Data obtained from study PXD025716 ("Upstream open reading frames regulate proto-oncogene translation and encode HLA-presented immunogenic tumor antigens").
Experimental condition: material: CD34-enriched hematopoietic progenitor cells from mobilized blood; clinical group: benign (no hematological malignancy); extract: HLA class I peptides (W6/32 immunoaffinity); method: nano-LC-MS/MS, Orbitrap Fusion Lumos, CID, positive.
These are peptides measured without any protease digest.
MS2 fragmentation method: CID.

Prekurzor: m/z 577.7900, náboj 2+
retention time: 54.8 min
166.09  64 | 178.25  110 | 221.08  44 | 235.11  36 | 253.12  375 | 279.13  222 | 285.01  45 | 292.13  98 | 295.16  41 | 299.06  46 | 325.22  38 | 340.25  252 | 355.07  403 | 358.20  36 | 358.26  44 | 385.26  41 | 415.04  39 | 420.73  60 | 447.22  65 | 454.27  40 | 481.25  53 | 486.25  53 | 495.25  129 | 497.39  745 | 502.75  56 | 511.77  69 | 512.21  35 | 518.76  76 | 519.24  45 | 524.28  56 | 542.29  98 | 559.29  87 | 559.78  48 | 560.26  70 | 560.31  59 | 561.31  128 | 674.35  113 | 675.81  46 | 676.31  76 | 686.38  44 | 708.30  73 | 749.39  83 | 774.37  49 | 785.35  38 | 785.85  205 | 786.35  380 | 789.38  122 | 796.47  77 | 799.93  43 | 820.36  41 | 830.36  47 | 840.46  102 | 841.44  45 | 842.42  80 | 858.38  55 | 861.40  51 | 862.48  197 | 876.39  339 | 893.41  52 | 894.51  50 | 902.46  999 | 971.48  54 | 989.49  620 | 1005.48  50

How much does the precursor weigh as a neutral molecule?
The neutral mass is 1153.565 Da, from (m/z − 1.00728) × 2.

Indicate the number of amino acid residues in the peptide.
10 residues long.

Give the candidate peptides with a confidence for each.
KPVEGYDISF - very high, 99%

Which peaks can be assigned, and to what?
902.46 (b8); 989.49 (b9); 253.12 (y2); 495.25 (b9^2+); 789.38 (b7); 674.35 (b6); 166.09 (y1); 971.48 (b9-18); 486.25 (b9-18^2+); 830.36 (y7); 454.27 (b4); 325.22 (b3); 235.11 (y2-18)